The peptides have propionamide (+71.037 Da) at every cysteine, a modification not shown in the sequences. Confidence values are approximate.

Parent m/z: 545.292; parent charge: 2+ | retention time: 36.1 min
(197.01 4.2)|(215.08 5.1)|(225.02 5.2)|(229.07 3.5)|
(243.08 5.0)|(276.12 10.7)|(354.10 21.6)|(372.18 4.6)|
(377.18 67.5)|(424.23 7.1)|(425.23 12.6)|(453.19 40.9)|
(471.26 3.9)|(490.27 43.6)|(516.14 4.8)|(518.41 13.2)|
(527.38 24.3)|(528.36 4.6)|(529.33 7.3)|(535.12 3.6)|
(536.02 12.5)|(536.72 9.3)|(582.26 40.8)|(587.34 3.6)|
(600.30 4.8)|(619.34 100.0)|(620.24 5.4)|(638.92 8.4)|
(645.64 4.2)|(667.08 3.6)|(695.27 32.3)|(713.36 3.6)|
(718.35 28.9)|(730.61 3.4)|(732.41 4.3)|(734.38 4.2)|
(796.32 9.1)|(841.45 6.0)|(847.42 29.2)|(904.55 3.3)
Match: EIEVEITTR
Match confidence: high, 99%
Alternatives: nothing close
PTMs: none; Monoisotopic mass: 1088.5714 Da; Matched intensity: 79%; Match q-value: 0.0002; Precursor neutral mass: 1088.569 Da; Residues the ladder does not order: E1-I2, T8-R9
Fragment assignments: 215.08: a2+, 225.02: b2-H2O+, 243.08: b2+, 276.12: y2+, 354.10: b3-H2O+, 372.18: b3+, 377.18: y3+, 424.23: y7++, 453.19: b4-H2O+, 471.26: b4+, 490.27: y4+, 536.02: prec-H2O++, 582.26: b5-H2O+, 600.30: b5+, 619.34: y5+, 620.24: y5+ M+1, 695.27: b6-H2O+, 713.36: b6+, 718.35: y6+, 796.32: b7-H2O+, 847.42: y7+

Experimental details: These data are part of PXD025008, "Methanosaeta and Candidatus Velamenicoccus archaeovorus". Sample details: run type: fraction series; organism: Methanosaeta and Candidatus Velamenicoccus archaeovorus (enrichment culture); material: cells; medium: methanogenic medium with limonene as carbon source; extract: 10 000 S pellet (10kS cells); fraction: gel slice 02. Digestion of the proteins employed trypsin. Instrument: LTQ Orbitrap Velos, CID. Low-resolution MS/MS; allow 0.5 m/z on fragment masses.